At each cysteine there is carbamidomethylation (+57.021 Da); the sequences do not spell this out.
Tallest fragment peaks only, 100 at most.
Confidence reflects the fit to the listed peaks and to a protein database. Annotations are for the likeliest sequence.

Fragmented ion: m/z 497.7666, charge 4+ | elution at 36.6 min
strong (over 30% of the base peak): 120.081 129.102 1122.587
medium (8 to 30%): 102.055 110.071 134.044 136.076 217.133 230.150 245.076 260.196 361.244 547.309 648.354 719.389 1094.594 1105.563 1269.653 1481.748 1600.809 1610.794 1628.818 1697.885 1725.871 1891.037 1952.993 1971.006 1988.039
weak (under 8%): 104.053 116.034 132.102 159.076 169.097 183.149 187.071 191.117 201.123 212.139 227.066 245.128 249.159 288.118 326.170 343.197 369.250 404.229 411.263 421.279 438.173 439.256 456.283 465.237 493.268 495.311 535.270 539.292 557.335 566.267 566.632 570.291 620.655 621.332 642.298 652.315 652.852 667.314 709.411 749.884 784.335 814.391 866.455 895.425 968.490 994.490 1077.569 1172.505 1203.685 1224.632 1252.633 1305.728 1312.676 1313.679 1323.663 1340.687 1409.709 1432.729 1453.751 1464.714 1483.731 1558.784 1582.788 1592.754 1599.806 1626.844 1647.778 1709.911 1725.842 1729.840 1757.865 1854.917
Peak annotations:
Imm-E 102.055
Imm-H 110.071
Imm-F 120.081
y1 132.102
y2 260.196
int(TGE) 288.118
b3-17 326.170
b3 343.197
y3 361.244
int(NGEH) 438.173
b4-17 439.256
b4 456.283
b9^2 493.268
y5 547.309
y17^3 620.655
y6 648.354
y12^2 652.315
y7 719.389
b14^2 749.884
y8 866.455
a10 1094.594
b10-17 1105.563
b10 1122.587
b11-17 1252.633
b11 1269.653
b12-17 1323.663
b12 1340.687
b14-17 1481.748
y15-17 1628.818
precursor 1988.039
Sequence: KVDITKNGEHFATGETKL (prob. 0.99)
PTMs: none; Formula: C87H142N24O29; Error: -0.1 ppm; Matched intensity: 40%; Bonds covered: 13 of 17; Precursor neutral mass: 1987.037 Da; Order not fixed by the main ion series: V2-D3, T5-K6, N7-E9

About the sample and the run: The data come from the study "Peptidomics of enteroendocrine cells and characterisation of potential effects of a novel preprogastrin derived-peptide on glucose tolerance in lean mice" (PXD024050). Sample: Mus musculus. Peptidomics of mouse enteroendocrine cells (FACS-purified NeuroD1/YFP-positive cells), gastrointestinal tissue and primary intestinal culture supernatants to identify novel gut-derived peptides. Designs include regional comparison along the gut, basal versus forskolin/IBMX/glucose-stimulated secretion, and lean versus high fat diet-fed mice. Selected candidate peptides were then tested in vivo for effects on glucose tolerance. Digestion: none; peptides measured without protease treatment. Note that the instrument was Q Exactive.